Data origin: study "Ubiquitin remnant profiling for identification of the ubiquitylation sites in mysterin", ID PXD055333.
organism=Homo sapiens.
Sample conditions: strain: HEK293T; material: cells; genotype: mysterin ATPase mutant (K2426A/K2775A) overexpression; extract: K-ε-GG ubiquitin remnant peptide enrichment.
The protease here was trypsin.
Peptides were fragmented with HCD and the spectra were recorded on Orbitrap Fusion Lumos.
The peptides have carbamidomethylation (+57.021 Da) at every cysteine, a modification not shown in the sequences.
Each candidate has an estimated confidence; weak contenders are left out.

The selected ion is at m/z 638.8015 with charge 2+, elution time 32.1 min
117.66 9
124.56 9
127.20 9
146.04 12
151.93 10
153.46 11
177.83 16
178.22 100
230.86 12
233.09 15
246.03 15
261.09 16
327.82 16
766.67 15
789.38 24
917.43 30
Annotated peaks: [(789.38, "y5"), (917.43, "y6"), (261.09, "b2"), (233.09, "a2")]
Shortlist:
- EMVQEDQK[+114.0429]R, 0.90
Mods: a diglycine remnant of ubiquitin on K8
Formula: C50H85N17O20S
Calculated monoisotopic mass: 1275.5877 Da
Explained intensity: 27%
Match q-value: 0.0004
Protein: ADP-ribosylation factor-binding protein GGA1 (GGA1, Q9UJY5)
Measured neutral mass: 1275.588 Da
Stretches of unproven order: E1-M2, E5-R9